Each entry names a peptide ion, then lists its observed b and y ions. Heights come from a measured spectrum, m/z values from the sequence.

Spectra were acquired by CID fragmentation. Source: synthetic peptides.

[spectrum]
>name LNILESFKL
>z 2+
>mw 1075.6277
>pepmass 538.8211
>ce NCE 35
mz;Abund;assignment
228.134;629;b2
260.197;130;y2
341.218;400;b3
407.265;100;y3
425.258;130;y7^2
454.302;210;b4
473.274;190;b8^2
482.279;150;y8^2
494.297;420;y4
583.345;380;b5
623.340;659;y5
670.377;70;b6
736.424;999;y6
817.445;250;b7
849.508;819;y7
945.540;320;b8
963.551;130;y8

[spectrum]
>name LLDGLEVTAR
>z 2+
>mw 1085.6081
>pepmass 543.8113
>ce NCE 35
mz;Abund;assignment
227.175;190;b2
246.156;50;y2
342.202;100;b3
347.204;180;y3
399.224;90;b4
430.727;20;y8^2
446.272;200;y4
487.269;30;y9^2
512.308;190;b5
575.315;440;y5
641.350;90;b6
688.399;60;y6
740.419;100;b7
745.420;200;y7
841.467;50;b8
860.447;999;y8
912.504;10;b9
973.531;30;y9

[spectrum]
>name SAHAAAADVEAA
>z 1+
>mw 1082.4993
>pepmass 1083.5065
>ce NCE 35
mz;Abund;assignment
367.172;20;b4
438.210;60;b5
509.247;130;b6
580.284;170;b7
695.311;330;b8
717.341;20;y8
788.378;20;y9
794.379;709;b9
923.422;839;b10
925.437;210;y10
994.459;999;b11
996.474;20;y11

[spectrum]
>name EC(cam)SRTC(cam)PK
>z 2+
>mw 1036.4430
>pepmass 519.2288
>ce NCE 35
mz;Abund;assignment
244.166;450;y2
290.081;20;b2
317.634;30;b5^2
374.692;20;y6^2
397.650;50;b6^2
404.196;100;y3
446.176;150;b7^2
454.707;999;y7^2
505.244;300;y4
533.214;50;b4
634.261;60;b5
661.345;50;y5
748.377;270;y6
794.292;689;b6
891.345;90;b7
908.408;40;y7

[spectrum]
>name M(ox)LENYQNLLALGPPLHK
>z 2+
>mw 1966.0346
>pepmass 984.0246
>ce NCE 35
mz;Abund;assignment
284.172;20;y2
390.169;70;b3
397.256;30;y3
416.756;20;y8^2
473.298;20;y9^2
494.309;70;y4
504.212;60;b4
529.840;30;y10^2
586.861;60;y11^2
591.361;490;y5
648.383;999;y6
650.890;60;y12^2
667.276;120;b5
732.422;70;y13^2
761.467;430;y7
789.444;160;y14^2
795.334;50;b6
832.504;679;y8
853.965;350;y15^2
909.377;140;b7
910.507;80;y16^2
910.972;280;b16^2
945.588;340;y9
1022.461;90;b8
1058.672;100;y10
1135.545;120;b9
1172.715;200;y11
1206.582;190;b10
1300.774;200;y12
1319.666;320;b11
1376.688;200;b12
1463.837;160;y13
1577.880;100;y14
1683.877;20;b15
1706.922;40;y15
1820.936;20;b16

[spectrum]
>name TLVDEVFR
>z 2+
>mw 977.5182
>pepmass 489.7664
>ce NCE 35
mz;Abund;assignment
175.119;10;y1
215.139;410;b2
314.207;110;b3
322.187;70;y2
382.701;60;y6^2
421.256;50;y3
429.234;30;b4
439.243;20;y7^2
550.298;60;y4
558.277;20;b5
657.345;20;b6
665.325;380;y5
764.394;999;y6
804.414;10;b7

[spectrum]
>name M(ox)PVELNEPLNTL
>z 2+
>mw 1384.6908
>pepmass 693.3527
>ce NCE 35
mz;Abund;assignment
233.150;200;y2
473.206;100;b4
557.329;999;y5
586.291;300;b5
800.415;200;y7
829.376;999;b7
913.499;300;y8
1039.513;300;b9
1141.610;200;y10
1153.556;300;b10

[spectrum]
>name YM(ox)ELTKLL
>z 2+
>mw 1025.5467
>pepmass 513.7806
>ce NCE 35
mz;Abund;assignment
245.186;290;y2
294.210;60;y5^2
311.106;420;b2
373.281;190;y3
391.691;180;b6^2
432.249;90;y7^2
440.149;270;b3
448.233;879;b7^2
474.329;290;y4
553.233;420;b4
587.413;230;y5
654.280;220;b5
716.455;999;y6
782.375;619;b6
863.491;70;y7
895.459;689;b7

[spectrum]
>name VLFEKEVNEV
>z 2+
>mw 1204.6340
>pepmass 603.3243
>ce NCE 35
mz;Abund;assignment
213.160;240;b2
247.129;40;y2
360.228;80;b3
361.172;200;y3
460.240;30;y4
480.263;40;b8^2
489.271;220;b4
497.248;440;y8^2
544.785;999;b9^2
553.790;90;y9^2
589.283;60;y5
617.366;70;b5
717.378;170;y6
746.408;70;b6
845.477;480;b7
846.420;380;y7
959.520;210;b8
993.489;979;y8
1088.562;120;b9
1106.573;30;y9